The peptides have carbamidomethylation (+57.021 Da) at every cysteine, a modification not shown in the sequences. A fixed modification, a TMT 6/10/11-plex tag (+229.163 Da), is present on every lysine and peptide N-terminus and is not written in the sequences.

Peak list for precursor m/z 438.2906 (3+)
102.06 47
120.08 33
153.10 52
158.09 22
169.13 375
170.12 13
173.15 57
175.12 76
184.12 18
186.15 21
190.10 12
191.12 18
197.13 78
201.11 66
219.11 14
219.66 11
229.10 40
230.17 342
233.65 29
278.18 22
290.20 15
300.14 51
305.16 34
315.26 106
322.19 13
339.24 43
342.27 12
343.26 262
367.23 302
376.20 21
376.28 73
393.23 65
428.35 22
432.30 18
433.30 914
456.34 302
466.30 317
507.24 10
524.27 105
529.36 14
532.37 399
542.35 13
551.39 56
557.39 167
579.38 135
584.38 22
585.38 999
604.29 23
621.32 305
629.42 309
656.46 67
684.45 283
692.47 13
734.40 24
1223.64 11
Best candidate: ILEVPVGK
Conf.: 0.99
Not ruled out: -
Modifications: only the fixed ones; Formula: C56[13C]8H111N11[15N]2O15; Theoretical neutral mass: 1311.8532 Da; Precursor error: -2.4 ppm; Share of listed intensity explained: 69%; Bond coverage: 7 of 7; Source protein: ATP synthase subunit alpha (atpA, Q0K5M5); Observed mass: 1311.850 Da; Order taken from the database: none
Assigned peaks: {"immonium E": 102.06, "int VP-CO": 169.13, "int VP": 197.13, "intact tag": 230.17, "a1": 315.26, "b1": 343.26, "y1": 376.28, "a2": 428.35, "y2": 433.30, "b2": 456.34, "y3": 532.37, "a3": 557.39, "b3": 585.38, "y4": 629.42, "a4": 656.46, "b4": 684.45}

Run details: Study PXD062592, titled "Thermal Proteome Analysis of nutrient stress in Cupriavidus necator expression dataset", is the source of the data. Species of origin: Cupriavidus necator H16. The sample: strain: H16; material: cells. The protease here was trypsin. Measured on Q Exactive. Fragments with a clear isotope pattern were recalculated as singly charged ions.